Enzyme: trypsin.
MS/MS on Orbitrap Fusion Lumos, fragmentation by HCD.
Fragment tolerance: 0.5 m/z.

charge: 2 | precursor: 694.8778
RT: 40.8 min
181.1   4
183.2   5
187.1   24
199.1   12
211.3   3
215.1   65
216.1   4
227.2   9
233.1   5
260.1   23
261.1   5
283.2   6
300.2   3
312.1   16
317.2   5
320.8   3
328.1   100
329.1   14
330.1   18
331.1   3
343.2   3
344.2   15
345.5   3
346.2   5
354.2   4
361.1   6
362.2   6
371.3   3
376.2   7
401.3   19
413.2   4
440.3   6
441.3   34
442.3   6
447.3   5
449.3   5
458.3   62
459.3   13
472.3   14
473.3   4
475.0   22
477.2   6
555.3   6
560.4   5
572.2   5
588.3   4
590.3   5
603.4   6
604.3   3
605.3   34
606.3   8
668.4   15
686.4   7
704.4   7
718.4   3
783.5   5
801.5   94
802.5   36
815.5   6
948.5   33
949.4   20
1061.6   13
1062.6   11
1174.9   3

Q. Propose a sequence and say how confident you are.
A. DVILFPTMKPID (99%)

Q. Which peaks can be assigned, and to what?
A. {"y3": 344.2, "y4": 472.3, "y5": 603.4, "y6": 704.4, "y7": 801.5, "y7 2+": 401.3, "y8": 948.5, "y8 2+": 475.0, "y9": 1061.6, "b2": 215.1, "b3": 328.1, "b4": 441.3, "b5": 588.3, "y7-H2O": 783.5, "b6-NH3": 668.4, "a2": 187.1, "a3": 300.2, "a4": 413.2, "a5": 560.4, "b4 isotope": 442.3, "y4 isotope": 473.3, "y5 isotope": 604.3, "y7 isotope": 802.5, "y8 isotope": 949.4, "y9 isotope": 1062.6}

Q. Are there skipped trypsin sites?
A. None.

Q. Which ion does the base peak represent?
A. m/z 328.1, ion b3, the first 3 residues (DVI), charge 1+.